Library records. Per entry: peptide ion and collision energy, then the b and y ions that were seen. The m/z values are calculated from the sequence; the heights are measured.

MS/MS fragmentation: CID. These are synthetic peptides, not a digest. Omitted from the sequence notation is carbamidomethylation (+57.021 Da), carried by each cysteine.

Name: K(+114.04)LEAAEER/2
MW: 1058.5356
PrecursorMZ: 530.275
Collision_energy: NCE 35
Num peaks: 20
175.119 10 y1
278.658 1 b4^2+
288.143 1 y5^2+
304.162 30 y2
314.177 1 b5^2+
352.664 2 y6^2+
356.229 28 b2
378.698 1 b6^2+
409.206 2 y7^2+
433.204 15 y3
443.219 16 b7^2+
485.272 42 b3
504.241 40 y4
556.309 11 b4
575.278 62 y5
627.346 7 b5
704.321 100 y6
756.389 23 b6
817.405 12 y7
885.431 8 b7

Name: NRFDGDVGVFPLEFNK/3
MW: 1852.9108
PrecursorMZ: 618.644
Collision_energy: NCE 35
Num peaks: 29
261.156 2 y2
374.205 27 y6^2+
402.685 4 b7^2+
408.224 5 y3
431.196 12 b8^2+
447.740 79 y7^2+
480.730 63 b9^2+
497.274 6 y8^2+
525.785 14 y9^2+
533.247 3 b4
537.267 7 y4
554.265 100 b10^2+
575.319 4 y10^2+
590.268 7 b5
602.791 4 b11^2+
650.351 5 y5
659.333 4 b12^2+
705.295 5 b6
723.854 11 b13^2+
747.404 97 y6
797.388 13 b14^2+
804.363 14 b7
854.410 14 b15^2+
861.385 24 b8
894.472 66 y7
960.453 39 b9
993.540 4 y8
1050.562 5 y9
1107.522 11 b10

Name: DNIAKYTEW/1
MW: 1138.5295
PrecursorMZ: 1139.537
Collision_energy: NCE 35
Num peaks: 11
343.161 12 b3
414.198 26 b4
542.293 12 b5
598.251 2 y4
705.357 72 b6
726.346 37 y5
797.383 24 y6
806.404 31 b7
910.467 8 y7
935.447 100 b8
1024.510 38 y8

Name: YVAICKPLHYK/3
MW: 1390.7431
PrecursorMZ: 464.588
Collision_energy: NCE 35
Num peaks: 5
263.139 100 b2
473.265 30 b8^2+
529.794 30 y8^2+
614.847 80 y10^2+
657.372 20 y5

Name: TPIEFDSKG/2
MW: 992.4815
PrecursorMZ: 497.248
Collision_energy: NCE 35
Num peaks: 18
199.108 14 b2
204.134 4 y2
277.134 3 y5^2+
291.166 80 y3
312.192 19 b3
341.656 1 y6^2+
398.198 18 y7^2+
406.193 10 y4
441.234 31 b4
446.724 77 y8^2+
459.732 17 b8^2+
553.262 53 y5
588.303 6 b5
682.304 55 y6
703.330 100 b6
790.362 14 b7
795.388 43 y7
892.441 6 y8

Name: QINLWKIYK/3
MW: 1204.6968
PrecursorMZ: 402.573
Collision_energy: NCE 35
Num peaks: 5
276.181 25 y4^2+
369.221 75 y5^2+
423.260 25 y3
425.763 75 y6^2+
482.784 100 y7^2+

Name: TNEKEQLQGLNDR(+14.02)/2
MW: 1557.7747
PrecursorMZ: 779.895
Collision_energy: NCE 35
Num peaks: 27
304.162 3 y2
345.140 11 b3
418.204 17 y3
473.235 7 b4
531.289 10 y4
543.781 1 y9^2+
571.296 4 b10^2+
588.310 97 y5
602.278 31 b5
607.828 63 y10^2+
628.318 3 b11^2+
672.349 35 y11^2+
685.831 1 b12^2+
716.369 69 y6
729.371 8 y12^2+
730.337 20 b6
829.453 58 y7
843.421 29 b7
957.511 74 y8
971.479 27 b8
1028.501 3 b9
1086.554 100 y9
1141.585 12 b10
1214.649 11 y10
1255.628 2 b11
1343.691 4 y11
1370.655 28 b12

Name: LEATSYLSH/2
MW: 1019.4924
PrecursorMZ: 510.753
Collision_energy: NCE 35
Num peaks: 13
156.077 2 y1
243.134 50 b2
314.171 10 b3
356.193 5 y3
415.219 7 b4
454.211 1 y8^2+
502.251 61 b5
519.256 8 y4
606.288 18 y5
665.314 2 b6
707.336 22 y6
778.398 100 b7
907.416 5 y8

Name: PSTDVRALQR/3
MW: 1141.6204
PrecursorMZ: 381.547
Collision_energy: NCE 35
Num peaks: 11
175.119 1 y1
185.092 3 b2
286.140 1 b3
303.178 1 y2
371.738 100 y6^2+
401.167 45 b4
429.251 1 y7^2+
479.775 8 y8^2+
484.762 1 b9^2+
487.299 1 y4
523.291 18 y9^2+

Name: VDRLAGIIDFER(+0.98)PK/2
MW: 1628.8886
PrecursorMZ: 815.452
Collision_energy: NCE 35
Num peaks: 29
244.166 18 y2
371.204 12 b3
401.251 9 y3
484.288 10 b4
509.782 1 y8^2+
538.293 14 y9^2+
550.809 1 b10^2+
555.325 5 b5
612.346 5 b6
615.330 2 b11^2+
630.353 2 y11^2+
677.362 48 y5
693.872 2 b12^2+
708.404 38 y12^2+
725.430 27 b7
742.399 2 b13^2+
765.917 3 y13^2+
792.389 13 y6
838.515 13 b8
905.473 4 y7
953.541 100 b9
1018.557 3 y8
1075.578 8 y9
1100.610 9 b10
1146.615 2 y10
1229.652 42 b11
1259.699 3 y11
1386.738 30 b12
1483.790 6 b13

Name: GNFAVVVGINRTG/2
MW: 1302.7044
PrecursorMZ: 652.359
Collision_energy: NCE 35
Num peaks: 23
319.140 5 b3
333.188 8 y3
390.177 8 b4
447.231 38 y4
457.775 1 y9^2+
489.246 21 b5
493.293 1 y10^2+
560.315 31 y5
564.320 90 b11^2+
566.827 4 y11^2+
588.314 23 b6
614.844 90 b12^2+
617.337 100 y6
623.849 6 y12^2+
687.382 38 b7
716.405 56 y7
744.404 17 b8
815.473 52 y8
857.488 33 b9
914.542 17 y9
971.531 8 b10
985.579 6 y10
1127.632 23 b11

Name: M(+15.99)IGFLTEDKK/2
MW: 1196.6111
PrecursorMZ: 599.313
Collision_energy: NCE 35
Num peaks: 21
261.127 23 b2
275.208 37 y2
310.666 2 y5^2+
318.148 18 b3
367.208 2 y6^2+
390.235 9 y3
440.742 8 y7^2+
465.217 14 b4
469.253 16 y8^2+
519.277 15 y4
526.260 8 b9^2+
578.301 20 b5
620.325 28 y5
679.348 8 b6
733.409 34 y6
808.391 6 b7
880.477 21 y7
923.418 40 b8
937.499 100 y8
1050.583 5 y9
1051.513 10 b9

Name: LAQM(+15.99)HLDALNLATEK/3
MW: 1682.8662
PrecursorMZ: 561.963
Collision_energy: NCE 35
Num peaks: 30
185.128 19 b2
276.155 5 y2
299.144 3 b5^2+
313.187 3 b3
338.187 5 y6^2+
355.686 5 b6^2+
377.203 22 y3
394.729 8 y7^2+
413.200 41 b7^2+
430.248 11 y8^2+
448.240 62 y4
460.222 3 b4
505.260 11 b9^2+
597.281 14 b5
612.833 8 y11^2+
618.824 14 b11^2+
654.342 3 b12^2+
675.367 100 y6
686.350 24 y12^2+
710.365 8 b6
750.380 86 y13^2+
769.388 5 b14^2+
785.898 73 y14^2+
788.451 22 y7
825.392 11 b7
859.488 22 y8
896.429 32 b8
974.515 19 y9
1009.514 8 b9
1123.556 3 b10